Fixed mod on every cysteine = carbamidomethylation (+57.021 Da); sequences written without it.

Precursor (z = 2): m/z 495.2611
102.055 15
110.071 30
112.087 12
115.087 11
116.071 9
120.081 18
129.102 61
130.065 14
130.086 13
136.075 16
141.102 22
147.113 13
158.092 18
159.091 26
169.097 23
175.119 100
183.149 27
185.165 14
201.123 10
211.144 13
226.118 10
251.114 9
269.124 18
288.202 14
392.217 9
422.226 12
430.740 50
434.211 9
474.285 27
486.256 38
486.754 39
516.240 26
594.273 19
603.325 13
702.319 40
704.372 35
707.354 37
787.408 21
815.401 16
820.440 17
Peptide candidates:
1. ERTEWIR (99%)
Theoretical neutral mass: 988.5090 Da; Precursor error: -1.4 ppm; Share of listed intensity explained: 56%; Cleavages seen: 6 of 6; Taxon: Homo sapiens; Measured neutral mass: 988.508 Da; Residues the ladder does not order: none
Assignments: 175.119 [y(1)] | 288.202 [y(2)] | 474.285 [y(3)] | 603.325 [y(4)] | 704.372 [y(5)] | 430.740 [y(6)^2] | 516.240 [b(4)] | 702.319 [b(5)] | 815.401 [b(6)] | 158.092 [y(1)-17] | 422.226 [y(6)-17^2] | 269.124 [b(2)-17] | 102.055 [a(1)] | 787.408 [a(6)] | 486.256 [parent-18^2] | 112.087 [immonium R-17] | 159.091 [immonium W] | 486.754 [parent-18^2 isotope]

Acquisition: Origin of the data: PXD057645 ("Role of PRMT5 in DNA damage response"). organism=Homo sapiens. Conditions of this sample: treatment: untreated. Proteins were cut into peptides with trypsin. The instrument in this experiment was Orbitrap Exploris 240; ions were fragmented by HCD.